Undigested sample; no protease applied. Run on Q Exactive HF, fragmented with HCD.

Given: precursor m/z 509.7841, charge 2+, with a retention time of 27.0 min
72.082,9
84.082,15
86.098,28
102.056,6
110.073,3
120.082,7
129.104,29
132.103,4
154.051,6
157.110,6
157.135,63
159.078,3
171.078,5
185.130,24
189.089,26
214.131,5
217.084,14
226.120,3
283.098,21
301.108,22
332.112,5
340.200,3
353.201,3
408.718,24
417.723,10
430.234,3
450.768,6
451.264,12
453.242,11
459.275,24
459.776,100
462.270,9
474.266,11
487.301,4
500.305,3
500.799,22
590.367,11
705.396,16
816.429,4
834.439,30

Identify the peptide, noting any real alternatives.
AIEDKSRSL (99%)

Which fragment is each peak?
imm K-NH3	84.082
imm L/I	86.098
imm E	102.056
y1	132.103
a2	157.135
b2	185.130
y6^2	353.201
y7-H2O^2	408.718
y7^2	417.723
internal KSRS	459.275
y4	462.270
y8^2	474.266
y5	590.367
y6	705.396
y7-H2O	816.429
y7	834.439

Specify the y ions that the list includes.
y1, y4, y5, y6, y7 and y8.

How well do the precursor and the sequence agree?
We calculate m/z 509.7800, so the error is +8.0 ppm.

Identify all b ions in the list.
b2.